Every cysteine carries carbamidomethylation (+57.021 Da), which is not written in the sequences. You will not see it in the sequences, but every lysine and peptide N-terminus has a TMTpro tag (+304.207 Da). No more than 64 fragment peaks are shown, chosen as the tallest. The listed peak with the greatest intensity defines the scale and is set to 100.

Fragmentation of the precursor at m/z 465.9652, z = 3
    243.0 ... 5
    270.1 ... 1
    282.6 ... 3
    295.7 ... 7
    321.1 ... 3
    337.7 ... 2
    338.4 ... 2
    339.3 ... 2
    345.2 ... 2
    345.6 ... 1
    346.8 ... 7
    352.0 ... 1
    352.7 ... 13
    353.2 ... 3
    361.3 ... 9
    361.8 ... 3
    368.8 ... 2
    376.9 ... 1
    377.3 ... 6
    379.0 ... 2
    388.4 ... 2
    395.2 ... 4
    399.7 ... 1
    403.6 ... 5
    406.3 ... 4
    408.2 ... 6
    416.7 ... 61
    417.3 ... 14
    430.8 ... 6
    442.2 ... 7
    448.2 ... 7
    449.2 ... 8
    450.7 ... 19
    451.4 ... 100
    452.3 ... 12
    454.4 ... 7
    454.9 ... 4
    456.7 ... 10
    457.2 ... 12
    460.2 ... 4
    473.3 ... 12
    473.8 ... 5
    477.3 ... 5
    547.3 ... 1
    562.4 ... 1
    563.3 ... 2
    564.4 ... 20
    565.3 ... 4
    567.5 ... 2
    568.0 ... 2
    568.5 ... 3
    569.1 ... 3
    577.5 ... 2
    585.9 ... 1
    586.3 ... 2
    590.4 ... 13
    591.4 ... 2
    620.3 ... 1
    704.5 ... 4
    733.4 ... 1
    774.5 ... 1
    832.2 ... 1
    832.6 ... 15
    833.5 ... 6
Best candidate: TALNQIK 99%
Formula: C50[13C]14H112N12[15N]4O17; Explained intensity: 58%; Protein's organism: Streptomyces formicae; Order not fixed by the main ion series: none
Identified fragments: 352.7 (b(4)²⁺); 406.3 (b(1)); 416.7 (b(5)²⁺); 449.2 (a(2)); 451.4 (y(1)); 452.3 (y(1) iso1); 473.3 (b(6)²⁺); 477.3 (b(2)); 564.4 (y(2)); 565.3 (y(2) iso1); 590.4 (b(3)); 591.4 (b(3) iso1); 704.5 (b(4)); 832.6 (b(5)); 833.5 (b(5) iso1)

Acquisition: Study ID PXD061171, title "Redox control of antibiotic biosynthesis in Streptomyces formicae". The biological material was derived from Streptomyces formicae. Recorded for this sample: material: whole-cell biomass; medium: SFM agar; time: 5 days growth. Peptides were produced with trypsin as the protease. Tandem mass spectra were obtained on Orbitrap Eclipse by means of CID fragmentation. Fragment masses are of low resolution, good to about 0.5 m/z.